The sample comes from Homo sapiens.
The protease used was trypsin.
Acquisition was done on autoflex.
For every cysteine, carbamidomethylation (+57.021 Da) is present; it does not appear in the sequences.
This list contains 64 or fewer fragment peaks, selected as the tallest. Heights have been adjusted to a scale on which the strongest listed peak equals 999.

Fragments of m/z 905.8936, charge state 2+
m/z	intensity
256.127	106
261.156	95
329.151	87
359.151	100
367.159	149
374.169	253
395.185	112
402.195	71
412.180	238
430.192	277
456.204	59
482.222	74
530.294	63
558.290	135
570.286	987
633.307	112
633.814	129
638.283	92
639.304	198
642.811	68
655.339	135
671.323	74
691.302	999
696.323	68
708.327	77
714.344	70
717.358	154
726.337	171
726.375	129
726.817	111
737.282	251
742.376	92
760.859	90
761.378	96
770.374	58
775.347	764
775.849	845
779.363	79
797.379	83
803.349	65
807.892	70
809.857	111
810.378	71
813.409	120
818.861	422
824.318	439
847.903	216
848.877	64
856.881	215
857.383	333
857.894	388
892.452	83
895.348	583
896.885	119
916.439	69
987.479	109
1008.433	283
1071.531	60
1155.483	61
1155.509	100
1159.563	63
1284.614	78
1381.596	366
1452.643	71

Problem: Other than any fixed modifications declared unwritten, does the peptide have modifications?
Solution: Yes, it has phosphorylation on S12.

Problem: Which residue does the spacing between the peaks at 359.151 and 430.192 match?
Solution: The match is alanine (A): gap 71.041, residue mass 71.037.

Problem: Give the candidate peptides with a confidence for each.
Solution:
  SSSPAPEFLASS[Phospho]PPDNK (prob. 99%)

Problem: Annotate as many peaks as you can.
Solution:
* 261.156 = y(2)
* 570.286 = y(5)
* 737.282 = y(6)
* 824.318 = y(7)
* 895.348 = y(8)
* 1008.433 = y(9)
* 1155.509 = y(10)
* 1381.596 = y(12)
* 691.302 = y(12)++
* 1452.643 = y(13)
* 726.817 = y(13)++
* 775.347 = y(14)++
* 818.861 = y(15)++
* 359.151 = b(4)
* 430.192 = b(5)
* 803.349 = b(8)
* 916.439 = b(9)
* 987.479 = b(10)
* 456.204 = y(4)-NH3
* 639.304 = y(6)-H3PO4
* 726.337 = y(7)-H3PO4
* 797.379 = y(8)-H3PO4
* 809.857 = y(15)-H2O++
* 412.180 = b(5)-H2O
* 638.283 = b(7)-H2O
* 402.195 = a(5)
* 896.885 = p-H2O++
* 256.127 = internal-SPA
* 374.169 = internal-PEF
* 558.290 = internal-PEFLA
* 655.339 = internal-PAPEFL
* 775.849 = y(14)++ 13C

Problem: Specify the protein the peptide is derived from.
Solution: FERM, ARHGEF and pleckstrin domain-containing protein 1 (FARP1, Q9Y4F1), residues 861 to 877.

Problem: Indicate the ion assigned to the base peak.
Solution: m/z: 691.302 | Ion: y(12)++ | Description: the last 12 residues (PEFLASSPPDNK), charge 2+

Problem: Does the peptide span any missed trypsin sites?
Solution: Missed sites: 0.

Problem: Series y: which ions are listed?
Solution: y2, y5, y6, y7, y8, y9, y10, y12, y13, y14 and y15.